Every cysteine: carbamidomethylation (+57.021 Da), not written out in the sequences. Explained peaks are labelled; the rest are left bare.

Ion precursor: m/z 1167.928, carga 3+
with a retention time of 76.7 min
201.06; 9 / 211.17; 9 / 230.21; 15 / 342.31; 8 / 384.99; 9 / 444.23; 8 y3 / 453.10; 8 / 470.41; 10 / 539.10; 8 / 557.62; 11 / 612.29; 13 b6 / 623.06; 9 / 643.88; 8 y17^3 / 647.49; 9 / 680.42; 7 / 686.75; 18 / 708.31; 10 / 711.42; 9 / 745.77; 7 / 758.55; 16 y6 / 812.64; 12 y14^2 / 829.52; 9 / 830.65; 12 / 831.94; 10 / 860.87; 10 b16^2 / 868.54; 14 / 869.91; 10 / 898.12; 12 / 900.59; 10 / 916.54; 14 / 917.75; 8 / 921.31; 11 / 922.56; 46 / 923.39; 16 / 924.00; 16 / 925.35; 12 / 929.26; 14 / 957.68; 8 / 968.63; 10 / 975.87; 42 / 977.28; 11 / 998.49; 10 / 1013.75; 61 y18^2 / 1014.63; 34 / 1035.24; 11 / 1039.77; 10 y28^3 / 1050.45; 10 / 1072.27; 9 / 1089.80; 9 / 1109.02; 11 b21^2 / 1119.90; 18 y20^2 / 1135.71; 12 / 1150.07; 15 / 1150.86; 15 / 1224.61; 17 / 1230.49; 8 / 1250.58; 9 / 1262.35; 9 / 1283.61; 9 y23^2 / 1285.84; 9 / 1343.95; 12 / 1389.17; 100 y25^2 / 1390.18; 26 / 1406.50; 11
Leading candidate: LAEALNLPLTQVPDPFGTHDSFGAHNNAELRR selected as M+1, 0.60; else LAEALNLPLTQVPDPFGTHDSFGAHN[+0.9840]NAELRR, 0.20; else something else, 0.20
The 1 Da shift has two readings: isotope or deamidation.
From protein: Lysine--tRNA ligase (lysS, A0A2N9AQG4); Protein's organism: Methylorubrum extorquens; Neutral mass: 3500.762 Da (M+1 peak)

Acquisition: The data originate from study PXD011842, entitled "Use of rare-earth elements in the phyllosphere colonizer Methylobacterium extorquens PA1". Sample source (organism): Methylorubrum extorquens PA1. Sample details: strain: PA1; material: bacterial cells. Digestion was done with trypsin. Spectra from Orbitrap Fusion, fragmentation method HCD. Low-resolution MS/MS; allow 0.5 m/z on fragment masses.